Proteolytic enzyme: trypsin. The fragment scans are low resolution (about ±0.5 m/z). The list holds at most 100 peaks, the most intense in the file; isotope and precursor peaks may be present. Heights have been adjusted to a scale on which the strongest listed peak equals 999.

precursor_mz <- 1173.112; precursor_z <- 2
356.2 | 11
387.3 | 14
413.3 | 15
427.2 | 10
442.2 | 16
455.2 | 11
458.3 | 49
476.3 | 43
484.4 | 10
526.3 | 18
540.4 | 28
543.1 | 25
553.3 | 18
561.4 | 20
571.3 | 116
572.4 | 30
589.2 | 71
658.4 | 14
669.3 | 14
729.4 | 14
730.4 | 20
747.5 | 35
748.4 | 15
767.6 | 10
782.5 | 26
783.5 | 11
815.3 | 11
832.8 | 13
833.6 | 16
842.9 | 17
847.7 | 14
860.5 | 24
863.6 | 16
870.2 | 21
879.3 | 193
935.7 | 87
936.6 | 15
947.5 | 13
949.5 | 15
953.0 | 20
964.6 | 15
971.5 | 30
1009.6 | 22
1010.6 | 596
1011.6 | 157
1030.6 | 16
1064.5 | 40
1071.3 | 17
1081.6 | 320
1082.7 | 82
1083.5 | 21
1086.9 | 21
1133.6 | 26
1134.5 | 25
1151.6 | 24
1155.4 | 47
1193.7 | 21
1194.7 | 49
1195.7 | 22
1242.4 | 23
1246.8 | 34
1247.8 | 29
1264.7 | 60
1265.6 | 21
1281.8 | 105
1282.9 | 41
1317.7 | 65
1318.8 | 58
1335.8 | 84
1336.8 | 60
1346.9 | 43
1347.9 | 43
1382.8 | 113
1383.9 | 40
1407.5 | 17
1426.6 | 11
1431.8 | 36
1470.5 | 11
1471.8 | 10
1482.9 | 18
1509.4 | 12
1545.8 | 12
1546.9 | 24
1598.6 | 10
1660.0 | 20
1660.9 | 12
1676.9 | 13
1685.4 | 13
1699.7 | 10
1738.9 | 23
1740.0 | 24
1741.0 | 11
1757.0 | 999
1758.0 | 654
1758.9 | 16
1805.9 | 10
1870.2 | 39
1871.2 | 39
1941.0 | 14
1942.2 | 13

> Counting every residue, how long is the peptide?
It has 21 residues.

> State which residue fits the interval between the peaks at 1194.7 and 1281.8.
Subtraction gives 87.1, which matches the residue mass of serine (S) (87.0).

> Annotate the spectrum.
540.4 y4, 1010.6 y8, 1081.6 y9 +A, 1194.7 y10 +L, 1281.8 y11 +S, 1382.8 y12 +T, 1757.0 y15 +PNY, 879.3 y15(2+), 1870.2 y16 +I, 935.7 y16(2+), 476.3 b5, 1151.6 b11, 1335.8 b13 +LA, 1676.9 b16 +PML, 1805.9 b17 +E, 1738.9 y15-18, 458.3 b5-18, 571.3 b6-18, 1133.6 b11-18, 1246.8 b12-18, 1317.7 b13-18, 1546.9 b15-17, 561.4 a6, 1011.6 y8 M+1, 1082.7 y9 M+1, 1195.7 y10 M+1, 1282.9 y11 M+1, 1336.8 b13 M+1, 1383.9 y12 M+1, 1758.0 y15 M+1, 1871.2 y16 M+1

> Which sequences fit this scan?
GFTVAIPNYTSLAPMLEQLNR[+10.0083] (prob. 99%)